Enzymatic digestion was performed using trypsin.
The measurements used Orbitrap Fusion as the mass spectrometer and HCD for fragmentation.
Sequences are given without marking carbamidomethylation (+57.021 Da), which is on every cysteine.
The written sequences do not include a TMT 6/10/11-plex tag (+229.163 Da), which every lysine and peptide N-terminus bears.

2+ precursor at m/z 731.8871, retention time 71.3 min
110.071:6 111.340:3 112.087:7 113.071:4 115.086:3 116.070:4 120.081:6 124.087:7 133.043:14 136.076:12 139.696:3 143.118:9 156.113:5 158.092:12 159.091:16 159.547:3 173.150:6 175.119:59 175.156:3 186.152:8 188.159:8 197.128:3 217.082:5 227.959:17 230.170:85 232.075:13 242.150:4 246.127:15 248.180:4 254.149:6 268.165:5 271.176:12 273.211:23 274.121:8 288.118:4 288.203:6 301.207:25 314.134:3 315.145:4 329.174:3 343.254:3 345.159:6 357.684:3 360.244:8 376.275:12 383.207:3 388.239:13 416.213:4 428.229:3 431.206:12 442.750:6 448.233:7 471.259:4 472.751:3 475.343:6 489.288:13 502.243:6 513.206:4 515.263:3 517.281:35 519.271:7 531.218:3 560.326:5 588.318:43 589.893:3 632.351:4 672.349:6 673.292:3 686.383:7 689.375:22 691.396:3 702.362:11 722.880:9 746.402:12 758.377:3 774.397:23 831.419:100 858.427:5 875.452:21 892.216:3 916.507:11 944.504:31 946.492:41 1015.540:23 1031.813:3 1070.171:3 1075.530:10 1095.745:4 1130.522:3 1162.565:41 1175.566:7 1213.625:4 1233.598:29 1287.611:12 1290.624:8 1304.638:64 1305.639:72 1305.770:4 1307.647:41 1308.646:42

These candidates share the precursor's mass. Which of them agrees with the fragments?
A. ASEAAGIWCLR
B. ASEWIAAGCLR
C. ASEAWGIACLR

C fits best.

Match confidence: 0.99
Identified fragments:
mz,ion
112.087,R-NH3 immonium
133.043,C(cam) immonium
158.092,y1-NH3
159.091,W immonium
175.119,y1
217.082,int. SE
230.170,tag ion
232.075,int. AC
242.150,int. GIA
246.127,int. CL-CO
271.176,y2-NH3
273.211,a1
274.121,int. CL
288.118,int. SEA
288.203,y2
301.207,b1
315.145,int. AWG
345.159,int. IAC
360.244,a2
388.239,b2
428.229,int. AWGI
431.206,y3-NH3
448.233,y3
489.288,a3
502.243,y4-NH3
517.281,b3
519.271,y4
560.326,a4
588.318,b4
632.351,y5
672.349,y6-NH3
689.375,y6
722.880,parent-H2O²⁺
746.402,a5
774.397,b5
831.419,b6
858.427,y7-NH3
875.452,y7
916.507,a7
944.504,b7
946.492,y8
1015.540,b8
1075.530,y9
1162.565,y10
1175.566,b9